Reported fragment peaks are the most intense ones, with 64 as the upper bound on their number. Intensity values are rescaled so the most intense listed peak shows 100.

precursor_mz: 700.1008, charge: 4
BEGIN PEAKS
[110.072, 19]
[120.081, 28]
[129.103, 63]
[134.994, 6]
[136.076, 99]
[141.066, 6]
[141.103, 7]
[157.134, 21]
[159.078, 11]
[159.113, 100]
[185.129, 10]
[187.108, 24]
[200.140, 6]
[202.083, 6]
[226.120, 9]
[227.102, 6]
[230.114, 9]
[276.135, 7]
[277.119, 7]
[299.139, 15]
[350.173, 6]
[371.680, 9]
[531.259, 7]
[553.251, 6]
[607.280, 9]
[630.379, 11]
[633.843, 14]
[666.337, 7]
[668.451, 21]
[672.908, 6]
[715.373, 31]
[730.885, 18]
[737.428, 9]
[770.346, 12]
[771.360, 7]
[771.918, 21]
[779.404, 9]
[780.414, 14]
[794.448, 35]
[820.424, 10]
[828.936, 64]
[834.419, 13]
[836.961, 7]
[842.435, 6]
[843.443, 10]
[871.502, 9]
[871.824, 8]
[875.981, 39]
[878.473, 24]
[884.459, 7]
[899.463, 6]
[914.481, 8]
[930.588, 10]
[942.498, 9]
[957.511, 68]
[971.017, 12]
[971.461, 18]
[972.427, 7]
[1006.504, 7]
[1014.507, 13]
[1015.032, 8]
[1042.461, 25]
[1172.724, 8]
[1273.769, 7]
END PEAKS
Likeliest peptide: TYRDAYSGGAVNLYHVREDGWIRV [probable]
Error: +0.3 ppm; Bonds covered: 11 of 23; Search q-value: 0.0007; Source protein: Proteasome subunit beta type-5 (PSMB5, P28074); Neutral mass: 2796.374 Da
Labelled peaks:
ion	m/z
immonium H	110.072
immonium Y	136.076
int. SGG	202.083
b5	607.280
y5	630.379
y10 2+	633.843
y11 2+	715.373
b6	770.346
y12 2+	771.918
y13-NH3 2+	820.424
y13 2+	828.936
y14 2+	878.473
y23 3+	899.463
y16 2+	942.498
y17 2+	971.017
y18 2+	1014.507
b10	1042.461
Likely interfering peptide: SVYYNEATGGKYVPRAILV, 3+, precursor 700.71. Ions: b2 187.108, b3 350.173, y6 668.451, y11 1172.724, y12 1273.769

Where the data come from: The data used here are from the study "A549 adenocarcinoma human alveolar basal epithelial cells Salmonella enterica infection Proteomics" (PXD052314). The study covers Escherichia coli and Homo sapiens. A549 cells infected with Salmonella enterica; MAPP proteasome-peptide isolation, proteasome pull-down and whole-cell extract; trypsin digestion for shotgun; label-free LC-MS/MS on Orbitrap Exploris 480. Conditions of this sample: strain: A549; material: cells. No enzymatic digestion preceded the measurement of these peptides. MS/MS on Orbitrap Exploris 480, fragmentation by HCD.